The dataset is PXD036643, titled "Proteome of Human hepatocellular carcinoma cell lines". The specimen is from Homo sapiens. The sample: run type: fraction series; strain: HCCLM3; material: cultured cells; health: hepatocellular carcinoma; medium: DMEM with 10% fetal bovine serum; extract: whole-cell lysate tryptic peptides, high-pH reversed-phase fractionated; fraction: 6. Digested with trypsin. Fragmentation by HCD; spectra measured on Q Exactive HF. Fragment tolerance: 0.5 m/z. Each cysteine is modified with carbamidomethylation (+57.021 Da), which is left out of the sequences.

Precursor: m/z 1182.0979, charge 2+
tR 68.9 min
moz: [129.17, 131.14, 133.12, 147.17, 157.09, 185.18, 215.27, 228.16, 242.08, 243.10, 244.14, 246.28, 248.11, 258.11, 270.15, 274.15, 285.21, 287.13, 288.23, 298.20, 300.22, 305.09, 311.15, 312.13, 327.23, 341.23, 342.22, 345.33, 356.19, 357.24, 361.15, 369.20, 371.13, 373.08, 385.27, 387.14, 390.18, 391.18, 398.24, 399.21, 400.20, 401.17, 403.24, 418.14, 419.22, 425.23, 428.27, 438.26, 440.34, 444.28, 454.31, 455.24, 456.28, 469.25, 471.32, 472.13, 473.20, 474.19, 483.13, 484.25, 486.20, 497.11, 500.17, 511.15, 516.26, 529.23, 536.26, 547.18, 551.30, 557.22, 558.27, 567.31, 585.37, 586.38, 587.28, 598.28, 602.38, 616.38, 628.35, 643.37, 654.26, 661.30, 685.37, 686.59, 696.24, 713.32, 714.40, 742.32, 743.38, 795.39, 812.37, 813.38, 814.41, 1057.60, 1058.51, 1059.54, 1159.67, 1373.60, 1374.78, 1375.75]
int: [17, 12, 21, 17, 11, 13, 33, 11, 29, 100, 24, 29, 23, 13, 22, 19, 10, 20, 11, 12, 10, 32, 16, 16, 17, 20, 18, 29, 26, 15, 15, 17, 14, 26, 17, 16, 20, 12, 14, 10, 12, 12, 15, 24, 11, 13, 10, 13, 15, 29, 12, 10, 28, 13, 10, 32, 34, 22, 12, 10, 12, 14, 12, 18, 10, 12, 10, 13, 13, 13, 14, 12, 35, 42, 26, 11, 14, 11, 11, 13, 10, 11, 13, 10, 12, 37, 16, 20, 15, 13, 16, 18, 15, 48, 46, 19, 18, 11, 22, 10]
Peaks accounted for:
147.17,y1
246.28,y2
345.33,y3
473.20,y4
586.38,y5
685.37,y6
1057.60,y10
1373.60,y14
795.39,y16++
243.10,b2
356.19,b3
516.26,b4
228.16,y2-H2O
327.23,y3-H2O
456.28,y4-NH3
585.37,b5-H2O
215.27,a2
What it could be:
#1 IELCSGLSEGGTTPSMGVLQVVK picked at isotope +1 (fairly confident, 85%)
Monoisotopic mass: 2361.1920 Da; Bond coverage: 12 of 22; From protein: Copper homeostasis protein cutC homolog (CUTC, Q9NTM9); Residues: 49-71